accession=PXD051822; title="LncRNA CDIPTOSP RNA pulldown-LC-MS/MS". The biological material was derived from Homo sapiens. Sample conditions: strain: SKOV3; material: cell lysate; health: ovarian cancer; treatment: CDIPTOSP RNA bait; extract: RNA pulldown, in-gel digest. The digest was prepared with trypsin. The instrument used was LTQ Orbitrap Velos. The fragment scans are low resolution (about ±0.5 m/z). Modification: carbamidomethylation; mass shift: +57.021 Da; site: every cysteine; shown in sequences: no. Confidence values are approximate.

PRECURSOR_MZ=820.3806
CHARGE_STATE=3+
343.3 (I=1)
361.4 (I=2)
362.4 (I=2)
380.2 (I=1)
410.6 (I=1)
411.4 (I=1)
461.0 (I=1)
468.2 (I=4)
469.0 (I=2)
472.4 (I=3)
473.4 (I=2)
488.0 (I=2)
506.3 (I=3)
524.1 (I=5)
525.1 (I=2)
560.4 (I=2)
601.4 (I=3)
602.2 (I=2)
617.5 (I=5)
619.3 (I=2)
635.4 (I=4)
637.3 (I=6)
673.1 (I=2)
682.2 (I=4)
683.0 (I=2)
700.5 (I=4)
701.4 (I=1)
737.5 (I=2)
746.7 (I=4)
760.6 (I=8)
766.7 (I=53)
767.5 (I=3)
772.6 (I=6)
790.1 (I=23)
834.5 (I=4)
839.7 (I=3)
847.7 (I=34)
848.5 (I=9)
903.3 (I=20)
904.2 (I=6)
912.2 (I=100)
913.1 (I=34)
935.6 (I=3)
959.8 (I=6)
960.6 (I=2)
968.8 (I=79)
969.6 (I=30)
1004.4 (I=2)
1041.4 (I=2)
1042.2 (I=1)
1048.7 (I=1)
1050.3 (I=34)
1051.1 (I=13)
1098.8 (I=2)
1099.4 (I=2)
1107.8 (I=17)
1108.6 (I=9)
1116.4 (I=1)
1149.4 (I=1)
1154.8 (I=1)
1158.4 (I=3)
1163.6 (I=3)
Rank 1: no reliable match
Observed mass: 2458.120 Da